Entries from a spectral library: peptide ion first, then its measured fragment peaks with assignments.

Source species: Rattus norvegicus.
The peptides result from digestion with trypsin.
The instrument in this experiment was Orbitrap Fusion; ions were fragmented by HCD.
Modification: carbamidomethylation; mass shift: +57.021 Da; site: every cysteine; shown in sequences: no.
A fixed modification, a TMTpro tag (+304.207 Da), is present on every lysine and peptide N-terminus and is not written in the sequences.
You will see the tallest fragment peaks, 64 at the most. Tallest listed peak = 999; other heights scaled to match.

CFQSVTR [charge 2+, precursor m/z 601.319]
120.08 391 immonium F
144.08 127
158.09 267 y1-NH3
174.15 58
175.12 913 y1
198.09 111
230.17 326
233.18 57
248.19 112
259.11 61
259.14 204 y2-NH3
276.13 153
276.17 129 y2
288.16 61 internal SVT
288.20 55
305.21 491 cleaved tag
315.17 65 internal QSV
322.24 358
323.22 106
323.91 377
328.13 60
345.16 102
374.23 86
375.23 99 y3
388.29 188
399.19 59
433.27 61
436.17 73
437.25 90 a1
445.24 57 y4-NH3
445.75 87
451.32 160
461.31 56
462.27 164 y4
463.76 180
465.24 621 b1
573.30 60 y5-NH3
584.32 105 a2
590.33 84 y5
612.31 261 b2
629.34 65
722.45 93
737.39 169 y6
740.37 275 b3
809.39 196 b4-H2O
827.40 290 b4
897.42 74
950.48 65
952.49 57
955.50 70
972.47 97
973.47 109
1023.48 93
1024.47 166
1026.48 151
1028.48 241
1040.50 410
1041.50 819
1043.50 918
1044.51 999
1045.57 71
1046.51 997
1071.50 64
1073.51 67
Est. probability: 0.99

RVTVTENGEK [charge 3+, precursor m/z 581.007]
147.11 138
175.12 251
219.15 116
222.16 184
230.17 426
231.10 114
233.18 239
246.16 139
258.14 136
290.18 127
305.21 528 cleaved tag
331.22 109 b3++
366.76 161
388.29 252
419.29 136
433.31 110 y1-H2O
440.28 134
444.29 297
451.32 999 y1
456.26 118
461.32 142 b1
468.28 264
481.80 219
495.80 227 b6++
515.22 145
543.36 271 b2-NH3
552.82 174 b7++
562.35 115 y2-H2O
626.39 186
631.85 139 y9-H2O++
637.38 451 y3
644.41 569 b3-NH3
645.85 162 b9++
654.86 173
718.90 188
732.50 190
743.47 269 b4-NH3
751.43 222 y4
781.93 132
782.43 146
784.44 110
784.94 177
790.44 265
790.94 504
792.95 251
793.45 508
833.55 106
844.52 111 b5-NH3
962.59 202 a6
990.59 264 b6
1104.63 218 b7
1262.70 322 y9-H2O
1290.70 174 b9
1307.72 106
1308.70 159
1401.72 122
1402.71 180
1413.75 232
1418.74 315
1420.73 470
1426.75 188
1428.77 158
1430.77 424
1432.77 385
Est. probability: 0.99

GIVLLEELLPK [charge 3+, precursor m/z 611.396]
197.13 12
199.18 36 internal LL-CO
212.95 29
213.09 10
215.14 60 internal LE-CO
227.18 41 internal LL
230.17 47
231.10 20 internal EE-CO
232.18 11
233.18 26
241.08 114 internal EE-H2O
243.13 190 internal LE
259.09 152 internal EE
274.69 102 y2++
287.70 15
305.21 75 cleaved tag
319.21 13
326.17 11
344.24 166
354.17 14 internal LEE-H2O
356.22 27 internal LLE
362.24 51 b1
372.18 57 internal LEE
388.29 73
400.78 107
447.32 34 a2
450.32 13
451.32 244 y1
461.30 14
465.30 10
475.32 175 b2
530.36 19 y2-H2O
546.39 26 a3
547.37 45
548.37 885 y2
573.38 31
574.39 651 b3
659.48 23 a4
661.46 35 y3
686.47 49
687.47 999 b4
772.56 12 a5
799.55 11
800.56 232 b5
929.60 87 b6
1058.64 69 b7
Est. probability: 0.99

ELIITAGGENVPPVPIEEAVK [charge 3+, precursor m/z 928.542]
120.08 70
169.13 69 internal VP-CO
183.15 195 internal PI-CO
187.07 125 internal GE
195.11 157 internal PP
197.13 190 internal VP
211.14 107 internal PI
215.14 45 internal IT
226.08 90 internal EN-H2O
230.11 48 internal TAG
230.17 114
244.09 192 internal EN
266.19 71
287.13 51 internal TAGG
294.18 431 internal VPP
301.11 70 internal GEN
305.21 104 cleaved tag
315.13 51 internal AGGE
330.13 51 internal EEA
340.19 110 internal PIE
358.14 116 internal GGEN
387.26 69
388.29 60
406.26 45 a1
409.17 45
418.30 52
428.78 215
429.17 47
434.26 336 b1
437.78 121
451.32 658 y1
457.20 57
464.30 149
469.23 80 internal PIEE
476.32 47
501.81 50
504.32 51 internal PPVPI
519.35 47 a2
540.27 90 internal PIEEA
545.33 70 y7++
547.34 569 b2
548.37 97
550.39 254 y2
621.43 213 y3
632.43 97 a3
633.36 58 internal PPVPIE
659.42 47
660.43 999 b3
691.91 450 y10++
701.40 49
750.47 130 y4
773.51 588 b4
791.47 132
856.55 139 b5-H2O
874.56 168 b5
879.51 103 y5
892.52 46
945.59 88 b6
1002.62 88 b7
1059.63 47 b8
1089.65 356 y7
1222.68 47
1228.71 48
1382.82 124 y10
Est. probability: 0.99